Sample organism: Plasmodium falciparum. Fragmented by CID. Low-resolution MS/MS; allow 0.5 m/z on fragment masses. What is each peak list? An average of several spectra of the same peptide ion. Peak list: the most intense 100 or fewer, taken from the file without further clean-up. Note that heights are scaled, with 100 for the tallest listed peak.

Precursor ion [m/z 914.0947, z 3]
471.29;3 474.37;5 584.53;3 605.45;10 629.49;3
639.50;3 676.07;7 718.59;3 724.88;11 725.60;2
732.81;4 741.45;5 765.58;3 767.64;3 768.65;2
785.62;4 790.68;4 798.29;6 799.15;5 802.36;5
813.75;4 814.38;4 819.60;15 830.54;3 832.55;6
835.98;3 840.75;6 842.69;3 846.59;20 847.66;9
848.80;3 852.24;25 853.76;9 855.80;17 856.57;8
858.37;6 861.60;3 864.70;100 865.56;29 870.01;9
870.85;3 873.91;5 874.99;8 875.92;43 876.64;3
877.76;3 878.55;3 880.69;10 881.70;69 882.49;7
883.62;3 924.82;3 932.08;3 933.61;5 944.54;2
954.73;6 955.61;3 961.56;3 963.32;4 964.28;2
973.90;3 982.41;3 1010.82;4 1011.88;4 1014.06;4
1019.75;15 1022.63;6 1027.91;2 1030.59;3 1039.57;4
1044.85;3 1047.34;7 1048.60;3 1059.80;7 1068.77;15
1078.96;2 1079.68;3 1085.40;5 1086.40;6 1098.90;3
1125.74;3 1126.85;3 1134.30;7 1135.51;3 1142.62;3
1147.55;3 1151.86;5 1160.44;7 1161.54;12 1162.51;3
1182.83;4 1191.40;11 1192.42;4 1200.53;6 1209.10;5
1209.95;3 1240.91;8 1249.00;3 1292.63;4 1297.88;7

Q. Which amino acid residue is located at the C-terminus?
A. Lysine, K.

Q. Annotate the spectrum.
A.
  471.29 b4
  474.37 y4
  605.45 y5
  724.88 b12++
  741.45 b13-H3PO4++
  832.55 y7
  852.24 y21+++
  853.76 b7
  855.80 b15-H3PO4++
  881.70 precursor-H3PO4+++
  933.61 y8
  1019.75 b18-H3PO4++
  1039.57 b9
  1068.77 b18++
  1161.54 y10
  1162.51 y10 13C
  1191.40 b20++
  1292.63 y11

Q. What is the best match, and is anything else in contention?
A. SVHFLLRGES(ph)NQMNNTNIMNVNK
Confidence: 99%

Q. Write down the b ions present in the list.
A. b4, b7, b9, b12, b18 and b20.

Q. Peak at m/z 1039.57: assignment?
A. m/z 1039.57 corresponds to b9, i.e. the first 9 residues (SVHFLLRGE), charge 1+.